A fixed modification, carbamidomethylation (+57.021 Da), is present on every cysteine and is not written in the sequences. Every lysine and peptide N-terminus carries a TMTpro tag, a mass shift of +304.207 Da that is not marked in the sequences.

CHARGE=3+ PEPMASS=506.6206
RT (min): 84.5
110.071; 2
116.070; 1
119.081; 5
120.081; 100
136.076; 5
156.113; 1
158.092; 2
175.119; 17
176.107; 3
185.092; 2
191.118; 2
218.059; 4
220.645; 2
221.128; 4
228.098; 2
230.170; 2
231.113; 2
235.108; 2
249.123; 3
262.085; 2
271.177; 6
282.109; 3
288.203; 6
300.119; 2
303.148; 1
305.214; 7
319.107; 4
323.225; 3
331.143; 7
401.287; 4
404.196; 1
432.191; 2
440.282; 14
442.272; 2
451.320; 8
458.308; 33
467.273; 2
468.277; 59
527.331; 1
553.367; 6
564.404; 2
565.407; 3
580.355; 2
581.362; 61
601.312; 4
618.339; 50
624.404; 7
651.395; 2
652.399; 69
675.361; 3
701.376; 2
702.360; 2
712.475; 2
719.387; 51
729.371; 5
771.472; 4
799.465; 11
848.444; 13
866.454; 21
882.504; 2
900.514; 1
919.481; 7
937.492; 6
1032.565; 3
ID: YLAFTCGLIR [confident, 99%]
Formula: C64[13C]7H113N15[15N]2O17S
Theoretical neutral mass: 1516.8397 Da
Explained intensity: 90%
Backbone bonds with an ion: 9 of 9
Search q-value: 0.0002
Source protein: Trafficking protein particle complex subunit 6B (Trappc6b, D3ZES2)
Protein positions: 118-127
Species: Rattus norvegicus
Measured neutral mass: 1516.840 Da
Fragment assignments: Imm-F at 120.081, Imm-Y at 136.076, y1-NH3 at 158.092, y1 at 175.119, internal CG at 218.059, internal FT-CO at 221.128, internal FT-H2O at 231.113, internal FT at 249.123, internal TC at 262.085, y2-NH3 at 271.177, y2 at 288.203, intact tag at 305.214, internal TCG at 319.107, internal CGL at 331.143, y3 at 401.287, internal TCGL at 432.191, a1 at 440.282, y4 at 458.308, b1 at 468.277, a2 at 553.367, b2 at 581.362, y5-NH3 at 601.312, y5 at 618.339, a3 at 624.404, b3 at 652.399, y6-H2O at 701.376, y6-NH3 at 702.360, y6 at 719.387, a4 at 771.472, b4 at 799.465, y7-H2O at 848.444, y7 at 866.454, b5-H2O at 882.504, b5 at 900.514, y8-H2O at 919.481, y8 at 937.492, y9-H2O at 1032.565

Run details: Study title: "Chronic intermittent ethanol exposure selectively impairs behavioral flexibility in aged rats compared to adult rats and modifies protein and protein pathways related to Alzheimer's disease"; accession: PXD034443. Source species: Rattus norvegicus. Sample conditions: material: hippocampus; time: young adult (8 weeks old at start); tmt mix: ethanol gavage and water gavage rats; fraction: 22. The protease here was trypsin. Instrument: Q Exactive HF.